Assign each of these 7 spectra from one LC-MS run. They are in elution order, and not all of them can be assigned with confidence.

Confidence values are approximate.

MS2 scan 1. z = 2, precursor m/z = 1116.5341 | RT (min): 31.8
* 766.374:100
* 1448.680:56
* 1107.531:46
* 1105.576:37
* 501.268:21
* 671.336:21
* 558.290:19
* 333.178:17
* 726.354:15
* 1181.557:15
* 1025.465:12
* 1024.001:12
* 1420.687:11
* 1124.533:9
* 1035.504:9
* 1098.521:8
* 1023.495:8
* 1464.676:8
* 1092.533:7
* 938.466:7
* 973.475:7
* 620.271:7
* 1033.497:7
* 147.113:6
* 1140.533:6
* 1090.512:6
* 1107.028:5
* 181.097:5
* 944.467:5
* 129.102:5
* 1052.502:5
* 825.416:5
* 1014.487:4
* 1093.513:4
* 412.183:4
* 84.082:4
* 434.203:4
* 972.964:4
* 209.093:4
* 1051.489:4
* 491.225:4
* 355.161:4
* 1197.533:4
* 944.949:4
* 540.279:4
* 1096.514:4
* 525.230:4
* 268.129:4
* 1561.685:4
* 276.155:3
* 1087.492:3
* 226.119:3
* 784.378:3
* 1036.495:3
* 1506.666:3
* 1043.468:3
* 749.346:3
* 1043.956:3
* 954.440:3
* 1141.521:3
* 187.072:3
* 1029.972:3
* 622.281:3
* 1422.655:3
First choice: GETGPAGRP[Oxidation]GEVGPP[Oxidation]GP[Oxidation]P[Oxidation]GPAGEK - 35%; else GETGPAGRP[Oxidation]GEVGP[Oxidation]P[Oxidation]GPP[Oxidation]GPAGEK - 30%; else GETGPAGRP[Oxidation]GEVGP[Oxidation]PGP[Oxidation]P[Oxidation]GPAGEK - 10%
Too few site-determining ions to place the modification firmly.
Annotated peaks, assuming the first:
* 766.374:100 y8-18
* 1448.680:56 b16
* 1107.531:46 precursor-18(2+)
* 1105.576:37 n/a
* 501.268:21 y5
* 671.336:21 y7
* 558.290:19 y6
* 333.178:17 y3
* 726.354:15 b8
* 1181.557:15 b13
* 1025.465:12 b11
* 1024.001:12 y22(2+)+i
* 1420.687:11 a16
* 1124.533:9 b12
* 1035.504:9 n/a
* 1098.521:8 n/a
* 1023.495:8 y22(2+)
* 1464.676:8 n/a
* 1092.533:7 n/a
* 938.466:7 n/a
* 973.475:7 n/a
* 620.271:7 n/a
* 1033.497:7 y11-18
* 147.113:6 y1
* 1140.533:6 n/a
* 1090.512:6 y12-18
* 1107.028:5 n/a
* 181.097:5 n/a
* 944.467:5 y20(2+)
* 129.102:5 y1-18
* 1052.502:5 y11+i
* 825.416:5 n/a
* 1014.487:4 y22-18(2+)
* 1093.513:4 n/a
* 412.183:4 n/a
* 84.082:4 immonium K-17
* 434.203:4 n/a
* 972.964:4 y21(2+)
* 209.093:4 n/a
* 1051.489:4 y11
* 491.225:4 n/a
* 355.161:4 int PAGE
* 1197.533:4 n/a
* 944.949:4 n/a
* 540.279:4 y6-18
* 1096.514:4 n/a
* 525.230:4 int P[Oxidation]GPAGE
* 268.129:4 int GPP[Oxidation]
* 1561.685:4 n/a
* 276.155:3 y2
* 1087.492:3 n/a
* 226.119:3 int GPA
* 784.378:3 y8
* 1036.495:3 n/a
* 1506.666:3 n/a
* 1043.468:3 b23(2+)
* 749.346:3 n/a
* 1043.956:3 n/a
* 954.440:3 y10
* 1141.521:3 n/a
* 187.072:3 b2
* 1029.972:3 n/a
* 622.281:3 n/a
* 1422.655:3 n/a

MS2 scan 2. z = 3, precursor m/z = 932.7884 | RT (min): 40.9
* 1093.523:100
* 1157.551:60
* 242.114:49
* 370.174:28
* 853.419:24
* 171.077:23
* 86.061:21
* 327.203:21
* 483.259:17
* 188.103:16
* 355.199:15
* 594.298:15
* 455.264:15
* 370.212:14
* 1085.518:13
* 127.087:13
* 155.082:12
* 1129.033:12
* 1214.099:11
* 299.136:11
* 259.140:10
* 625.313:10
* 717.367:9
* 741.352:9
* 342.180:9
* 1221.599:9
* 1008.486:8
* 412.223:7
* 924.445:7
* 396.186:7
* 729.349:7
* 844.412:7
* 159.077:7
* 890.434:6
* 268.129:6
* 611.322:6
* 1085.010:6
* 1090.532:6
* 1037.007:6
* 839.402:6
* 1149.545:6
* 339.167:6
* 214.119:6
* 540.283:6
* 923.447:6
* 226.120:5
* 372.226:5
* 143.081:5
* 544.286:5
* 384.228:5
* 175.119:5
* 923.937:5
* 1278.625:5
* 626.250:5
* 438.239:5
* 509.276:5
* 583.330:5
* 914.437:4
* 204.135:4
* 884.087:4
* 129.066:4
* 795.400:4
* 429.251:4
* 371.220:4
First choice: GAP[Oxidation]GAIGAP[Oxidation]GPAGANGDRGEAGPAGP[Oxidation]AGPAGPR - 10%; else GAP[Oxidation]GAIGAP[Oxidation]GPAGANGDRGEAGPAGPAGP[Oxidation]AGPR - 10%; else GAP[Oxidation]GAIGAP[Oxidation]GPAGANGDRGEAGPAGPAGPAGP[Oxidation]R - 10%
Too few site-determining ions to place the modification firmly.
Annotated peaks, assuming the first:
* 1093.523:100 y25(2+)
* 1157.551:60 y27(2+)
* 242.114:49 b3
* 370.174:28 b5
* 853.419:24 n/a
* 171.077:23 int P[Oxidation]G
* 86.061:21 n/a
* 327.203:21 n/a
* 483.259:17 b6
* 188.103:16 n/a
* 355.199:15 int P[Oxidation]GAI
* 594.298:15 n/a
* 455.264:15 a6
* 370.212:14 n/a
* 1085.518:13 y25-17(2+)+i
* 127.087:13 int GP-28
* 155.082:12 int GP
* 1129.033:12 y26(2+)
* 1214.099:11 y28(2+)
* 299.136:11 b4
* 259.140:10 n/a
* 625.313:10 n/a
* 717.367:9 y16(2+)
* 741.352:9 n/a
* 342.180:9 a5
* 1221.599:9 n/a
* 1008.486:8 y23(2+)
* 412.223:7 int P[Oxidation]GAIG
* 924.445:7 y21(2+)
* 396.186:7 int P[Oxidation]GPAG
* 729.349:7 n/a
* 844.412:7 n/a
* 159.077:7 n/a
* 890.434:6 n/a
* 268.129:6 int P[Oxidation]GP
* 611.322:6 b8
* 1085.010:6 y25-17(2+)
* 1090.532:6 n/a
* 1037.007:6 y24(2+)
* 839.402:6 n/a
* 1149.545:6 n/a
* 339.167:6 int AP[Oxidation]GP
* 214.119:6 a3
* 540.283:6 b7
* 923.447:6 n/a
* 226.120:5 int GPA
* 372.226:5 n/a
* 143.081:5 int P[Oxidation]G-28
* 544.286:5 n/a
* 384.228:5 n/a
* 175.119:5 y1
* 923.937:5 n/a
* 1278.625:5 n/a
* 626.250:5 n/a
* 438.239:5 n/a
* 509.276:5 n/a
* 583.330:5 n/a
* 914.437:4 n/a
* 204.135:4 n/a
* 884.087:4 n/a
* 129.066:4 b2
* 795.400:4 n/a
* 429.251:4 n/a
* 371.220:4 n/a

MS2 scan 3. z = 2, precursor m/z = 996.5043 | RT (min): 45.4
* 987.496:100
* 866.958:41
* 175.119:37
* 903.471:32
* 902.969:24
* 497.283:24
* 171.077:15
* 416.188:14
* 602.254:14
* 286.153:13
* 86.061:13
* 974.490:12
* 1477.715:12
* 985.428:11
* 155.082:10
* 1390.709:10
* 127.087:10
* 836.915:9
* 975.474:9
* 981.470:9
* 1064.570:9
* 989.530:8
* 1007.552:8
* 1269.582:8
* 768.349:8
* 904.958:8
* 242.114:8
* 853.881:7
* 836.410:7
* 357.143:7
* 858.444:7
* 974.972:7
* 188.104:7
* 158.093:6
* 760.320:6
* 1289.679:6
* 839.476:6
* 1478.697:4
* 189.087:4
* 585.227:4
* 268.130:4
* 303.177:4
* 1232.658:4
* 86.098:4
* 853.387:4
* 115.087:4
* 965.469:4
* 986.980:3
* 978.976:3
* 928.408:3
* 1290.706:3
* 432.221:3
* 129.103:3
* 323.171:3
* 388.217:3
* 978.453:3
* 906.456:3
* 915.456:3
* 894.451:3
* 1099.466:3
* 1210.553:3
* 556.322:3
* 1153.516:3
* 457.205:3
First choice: SGDRGETGPAGPAGP[Oxidation]IGPVGAR - 35%; else SGDRGETGPAGPAGPIGP[Oxidation]VGAR - 35%
Too few site-determining ions to place the modification firmly.
Annotated peaks, assuming the first:
* 987.496:100 precursor-18(2+)
* 866.958:41 y19(2+)
* 175.119:37 y1
* 903.471:32 n/a
* 902.969:24 n/a
* 497.283:24 n/a
* 171.077:15 int GP[Oxidation]
* 416.188:14 b4
* 602.254:14 b6
* 286.153:13 y3-17
* 86.061:13 n/a
* 974.490:12 n/a
* 1477.715:12 n/a
* 985.428:11 b11
* 155.082:10 int GP
* 1390.709:10 n/a
* 127.087:10 int GP-28
* 836.915:9 b19-17(2+)
* 975.474:9 n/a
* 981.470:9 n/a
* 1064.570:9 y12
* 989.530:8 n/a
* 1007.552:8 y11
* 1269.582:8 n/a
* 768.349:8 n/a
* 904.958:8 n/a
* 242.114:8 int AGP[Oxidation]
* 853.881:7 n/a
* 836.410:7 b19-18(2+)
* 357.143:7 n/a
* 858.444:7 y19-17(2+)
* 974.972:7 n/a
* 188.104:7 n/a
* 158.093:6 y1-17
* 760.320:6 b8
* 1289.679:6 y15
* 839.476:6 y9
* 1478.697:4 n/a
* 189.087:4 n/a
* 585.227:4 b6-17
* 268.130:4 n/a
* 303.177:4 y3
* 1232.658:4 y14
* 86.098:4 immonium L/I
* 853.387:4 n/a
* 115.087:4 n/a
* 965.469:4 n/a
* 986.980:3 n/a
* 978.976:3 n/a
* 928.408:3 b10
* 1290.706:3 n/a
* 432.221:3 n/a
* 129.103:3 n/a
* 323.171:3 int PAGP
* 388.217:3 n/a
* 978.453:3 n/a
* 906.456:3 n/a
* 915.456:3 y20-18(2+)
* 894.451:3 n/a
* 1099.466:3 n/a
* 1210.553:3 b14
* 556.322:3 y6
* 1153.516:3 b13
* 457.205:3 n/a

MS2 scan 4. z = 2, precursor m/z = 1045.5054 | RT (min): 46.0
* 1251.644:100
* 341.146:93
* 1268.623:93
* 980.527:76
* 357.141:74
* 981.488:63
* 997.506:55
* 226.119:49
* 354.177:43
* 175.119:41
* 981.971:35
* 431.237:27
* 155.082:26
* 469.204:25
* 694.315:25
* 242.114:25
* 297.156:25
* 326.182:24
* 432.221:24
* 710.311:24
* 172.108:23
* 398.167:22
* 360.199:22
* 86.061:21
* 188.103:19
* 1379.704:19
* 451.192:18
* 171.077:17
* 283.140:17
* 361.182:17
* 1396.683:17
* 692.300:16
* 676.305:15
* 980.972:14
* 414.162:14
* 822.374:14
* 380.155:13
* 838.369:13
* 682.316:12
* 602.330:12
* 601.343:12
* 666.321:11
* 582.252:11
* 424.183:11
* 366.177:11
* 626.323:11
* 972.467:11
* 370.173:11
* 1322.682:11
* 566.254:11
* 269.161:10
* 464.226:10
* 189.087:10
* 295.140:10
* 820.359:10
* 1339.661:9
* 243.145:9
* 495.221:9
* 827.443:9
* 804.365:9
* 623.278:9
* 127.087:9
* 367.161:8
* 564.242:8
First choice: GSPGSDGPAGAPGTPGPQGIAGQR isolated at M+1 - 70%
Annotated peaks:
* 1251.644:100 n/a
* 341.146:93 n/a
* 1268.623:93 n/a
* 980.527:76 y10
* 357.141:74 n/a
* 981.488:63 n/a
* 997.506:55 n/a
* 226.119:49 n/a
* 354.177:43 n/a
* 175.119:41 y1
* 981.971:35 n/a
* 431.237:27 y4
* 155.082:26 n/a
* 469.204:25 n/a
* 694.315:25 n/a
* 242.114:25 b3
* 297.156:25 n/a
* 326.182:24 n/a
* 432.221:24 n/a
* 710.311:24 n/a
* 172.108:23 n/a
* 398.167:22 n/a
* 360.199:22 y3
* 86.061:21 n/a
* 188.103:19 n/a
* 1379.704:19 n/a
* 451.192:18 n/a
* 171.077:17 n/a
* 283.140:17 n/a
* 361.182:17 n/a
* 1396.683:17 n/a
* 692.300:16 n/a
* 676.305:15 n/a
* 980.972:14 n/a
* 414.162:14 n/a
* 822.374:14 n/a
* 380.155:13 n/a
* 838.369:13 n/a
* 682.316:12 n/a
* 602.330:12 n/a
* 601.343:12 y6
* 666.321:11 n/a
* 582.252:11 n/a
* 424.183:11 n/a
* 366.177:11 n/a
* 626.323:11 n/a
* 972.467:11 n/a
* 370.173:11 n/a
* 1322.682:11 n/a
* 566.254:11 n/a
* 269.161:10 n/a
* 464.226:10 n/a
* 189.087:10 n/a
* 295.140:10 n/a
* 820.359:10 n/a
* 1339.661:9 n/a
* 243.145:9 n/a
* 495.221:9 n/a
* 827.443:9 n/a
* 804.365:9 n/a
* 623.278:9 n/a
* 127.087:9 n/a
* 367.161:8 n/a
* 564.242:8 n/a

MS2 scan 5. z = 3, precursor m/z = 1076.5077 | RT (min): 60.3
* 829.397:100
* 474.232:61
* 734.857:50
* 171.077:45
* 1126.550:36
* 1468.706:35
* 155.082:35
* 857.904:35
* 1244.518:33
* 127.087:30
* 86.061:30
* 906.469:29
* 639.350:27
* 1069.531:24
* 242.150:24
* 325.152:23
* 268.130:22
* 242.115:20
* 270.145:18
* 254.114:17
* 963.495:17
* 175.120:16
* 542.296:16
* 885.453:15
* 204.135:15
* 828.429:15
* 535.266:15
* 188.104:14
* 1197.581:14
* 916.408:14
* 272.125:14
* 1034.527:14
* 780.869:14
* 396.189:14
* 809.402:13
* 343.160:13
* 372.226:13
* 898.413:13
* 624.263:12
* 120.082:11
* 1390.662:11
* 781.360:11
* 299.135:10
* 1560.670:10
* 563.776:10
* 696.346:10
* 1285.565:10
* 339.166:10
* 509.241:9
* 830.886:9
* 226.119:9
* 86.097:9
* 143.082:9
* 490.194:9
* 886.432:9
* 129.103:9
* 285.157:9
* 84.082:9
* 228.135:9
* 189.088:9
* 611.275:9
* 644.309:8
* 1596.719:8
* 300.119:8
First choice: GPSGPP[Oxidation]GPDGNKGEP[Oxidation]GVVGAP[Oxidation]GTAGPSGPSGLP[Oxidation]GER - 35%
Annotated peaks:
* 829.397:100 n/a
* 474.232:61 y4
* 734.857:50 y16(2+)
* 171.077:45 n/a
* 1126.550:36 y12
* 1468.706:35 y16
* 155.082:35 b2
* 857.904:35 n/a
* 1244.518:33 n/a
* 127.087:30 a2
* 86.061:30 n/a
* 906.469:29 n/a
* 639.350:27 n/a
* 1069.531:24 y11
* 242.150:24 n/a
* 325.152:23 int GPP[Oxidation]G
* 268.130:22 int GPP[Oxidation]
* 242.115:20 b3
* 270.145:18 int P[Oxidation]GV
* 254.114:17 int P[Oxidation]GT-18
* 963.495:17 n/a
* 175.120:16 y1
* 542.296:16 n/a
* 885.453:15 y9
* 204.135:15 n/a
* 828.429:15 y8
* 535.266:15 y11(2+)
* 188.104:14 n/a
* 1197.581:14 y13
* 916.408:14 n/a
* 272.125:14 int P[Oxidation]GT
* 1034.527:14 n/a
* 780.869:14 n/a
* 396.189:14 b5
* 809.402:13 n/a
* 343.160:13 int AP[Oxidation]GT
* 372.226:13 n/a
* 898.413:13 n/a
* 624.263:12 n/a
* 120.082:11 n/a
* 1390.662:11 n/a
* 781.360:11 n/a
* 299.135:10 b4
* 1560.670:10 n/a
* 563.776:10 y12(2+)
* 696.346:10 n/a
* 1285.565:10 n/a
* 339.166:10 int PSGP
* 509.241:9 b6
* 830.886:9 n/a
* 226.119:9 int AGP
* 86.097:9 immonium L/I
* 143.082:9 n/a
* 490.194:9 n/a
* 886.432:9 n/a
* 129.103:9 n/a
* 285.157:9 y5-18(2+)
* 84.082:9 immonium K-17
* 228.135:9 int VGA
* 189.088:9 n/a
* 611.275:9 n/a
* 644.309:8 n/a
* 1596.719:8 n/a
* 300.119:8 int GEP[Oxidation]

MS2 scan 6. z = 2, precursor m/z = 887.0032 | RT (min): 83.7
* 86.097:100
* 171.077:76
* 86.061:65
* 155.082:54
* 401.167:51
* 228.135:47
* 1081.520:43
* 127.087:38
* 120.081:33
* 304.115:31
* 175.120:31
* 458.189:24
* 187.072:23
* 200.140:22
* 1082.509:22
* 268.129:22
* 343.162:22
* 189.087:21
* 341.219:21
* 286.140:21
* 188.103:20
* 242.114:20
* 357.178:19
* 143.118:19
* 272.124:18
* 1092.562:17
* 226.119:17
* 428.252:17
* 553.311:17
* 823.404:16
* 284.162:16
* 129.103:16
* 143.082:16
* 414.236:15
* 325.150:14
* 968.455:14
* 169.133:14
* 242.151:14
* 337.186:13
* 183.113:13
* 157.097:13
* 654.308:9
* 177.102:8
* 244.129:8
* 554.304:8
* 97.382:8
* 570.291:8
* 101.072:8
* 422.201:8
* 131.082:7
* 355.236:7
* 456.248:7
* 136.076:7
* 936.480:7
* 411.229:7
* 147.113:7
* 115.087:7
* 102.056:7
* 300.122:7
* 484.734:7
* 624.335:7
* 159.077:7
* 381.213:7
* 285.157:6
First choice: QIVLQVGVLNEAQFSK - 40%
Annotated peaks:
* 86.097:100 immonium L/I
* 171.077:76 n/a
* 86.061:65 n/a
* 155.082:54 n/a
* 401.167:51 n/a
* 228.135:47 n/a
* 1081.520:43 n/a
* 127.087:38 n/a
* 120.081:33 immonium F
* 304.115:31 n/a
* 175.120:31 n/a
* 458.189:24 n/a
* 187.072:23 n/a
* 200.140:22 n/a
* 1082.509:22 n/a
* 268.129:22 n/a
* 343.162:22 n/a
* 189.087:21 n/a
* 341.219:21 b3
* 286.140:21 n/a
* 188.103:20 n/a
* 242.114:20 n/a
* 357.178:19 n/a
* 143.118:19 n/a
* 272.124:18 n/a
* 1092.562:17 y10
* 226.119:17 n/a
* 428.252:17 n/a
* 553.311:17 n/a
* 823.404:16 n/a
* 284.162:16 n/a
* 129.103:16 y1-18
* 143.082:16 n/a
* 414.236:15 n/a
* 325.150:14 n/a
* 968.455:14 n/a
* 169.133:14 n/a
* 242.151:14 b2
* 337.186:13 n/a
* 183.113:13 n/a
* 157.097:13 n/a
* 654.308:9 n/a
* 177.102:8 n/a
* 244.129:8 n/a
* 554.304:8 n/a
* 97.382:8 n/a
* 570.291:8 n/a
* 101.072:8 a1
* 422.201:8 n/a
* 131.082:7 n/a
* 355.236:7 n/a
* 456.248:7 n/a
* 136.076:7 n/a
* 936.480:7 y8
* 411.229:7 n/a
* 147.113:7 y1
* 115.087:7 n/a
* 102.056:7 immonium E
* 300.122:7 n/a
* 484.734:7 n/a
* 624.335:7 n/a
* 159.077:7 n/a
* 381.213:7 y3
* 285.157:6 n/a

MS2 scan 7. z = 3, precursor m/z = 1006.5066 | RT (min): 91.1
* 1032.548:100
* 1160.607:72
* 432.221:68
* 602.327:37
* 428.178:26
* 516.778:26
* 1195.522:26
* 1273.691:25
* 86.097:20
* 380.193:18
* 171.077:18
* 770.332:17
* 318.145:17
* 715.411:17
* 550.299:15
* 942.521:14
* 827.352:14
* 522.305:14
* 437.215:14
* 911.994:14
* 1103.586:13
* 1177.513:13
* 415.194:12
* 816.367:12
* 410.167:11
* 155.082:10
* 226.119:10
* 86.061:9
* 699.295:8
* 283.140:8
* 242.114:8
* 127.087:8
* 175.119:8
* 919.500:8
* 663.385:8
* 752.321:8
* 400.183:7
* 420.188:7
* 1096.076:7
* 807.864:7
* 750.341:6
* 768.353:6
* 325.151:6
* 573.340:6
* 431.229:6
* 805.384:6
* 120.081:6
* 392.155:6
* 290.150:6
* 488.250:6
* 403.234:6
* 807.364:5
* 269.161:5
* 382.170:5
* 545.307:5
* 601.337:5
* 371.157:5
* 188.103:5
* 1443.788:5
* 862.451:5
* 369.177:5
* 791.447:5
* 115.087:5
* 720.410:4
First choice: GPSGEP[Oxidation]GTAGPP[Oxidation]GTPGPQGLLGAP[Oxidation]GFLGLP[Oxidation]GSR - 65%
Annotated peaks:
* 1032.548:100 y10
* 1160.607:72 y12
* 432.221:68 y4
* 602.327:37 y6
* 428.178:26 b5
* 516.778:26 y10(2+)
* 1195.522:26 b14
* 1273.691:25 y13
* 86.097:20 immonium L/I
* 380.193:18 int PGPQ
* 171.077:18 int P[Oxidation]G
* 770.332:17 b9
* 318.145:17 int P[Oxidation]GF
* 715.411:17 y7
* 550.299:15 int PGPQGL
* 942.521:14 n/a
* 827.352:14 b10
* 522.305:14 n/a
* 437.215:14 int PGPQG
* 911.994:14 y19(2+)
* 1103.586:13 y11
* 1177.513:13 b14-18
* 415.194:12 y4-17
* 816.367:12 n/a
* 410.167:11 b5-18
* 155.082:10 b2
* 226.119:10 int PQ
* 86.061:9 n/a
* 699.295:8 b8
* 283.140:8 int GPQ
* 242.114:8 b3
* 127.087:8 a2
* 175.119:8 y1
* 919.500:8 y9
* 663.385:8 n/a
* 752.321:8 b9-18
* 400.183:7 a5
* 420.188:7 n/a
* 1096.076:7 y23(2+)
* 807.864:7 n/a
* 750.341:6 n/a
* 768.353:6 n/a
* 325.151:6 int GPP[Oxidation]G
* 573.340:6 n/a
* 431.229:6 int P[Oxidation]GFL
* 805.384:6 n/a
* 120.081:6 immonium F
* 392.155:6 n/a
* 290.150:6 n/a
* 488.250:6 int P[Oxidation]GFLG
* 403.234:6 n/a
* 807.364:5 n/a
* 269.161:5 n/a
* 382.170:5 n/a
* 545.307:5 y5
* 601.337:5 int P[Oxidation]GFLGL
* 371.157:5 int PSGE
* 188.103:5 n/a
* 1443.788:5 y15
* 862.451:5 n/a
* 369.177:5 int PP[Oxidation]GT
* 791.447:5 n/a
* 115.087:5 n/a
* 720.410:4 n/a

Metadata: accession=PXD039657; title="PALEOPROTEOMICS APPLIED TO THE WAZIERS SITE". Ancient mammalian bones (about 130,000–120,000 years old, late Chibanian/early Upper Pleistocene) from an archaeological site with Neanderthal traces were analysed by proteomics to identify taxa from small samples. Collagen I peptides were matched to modern sequences by homology for taxonomic classification. Sample details: material: ancient bone (Pleistocene); extract: eFASP tryptic digest. Digestion enzyme: trypsin. Note that the instrument was Q Exactive Plus.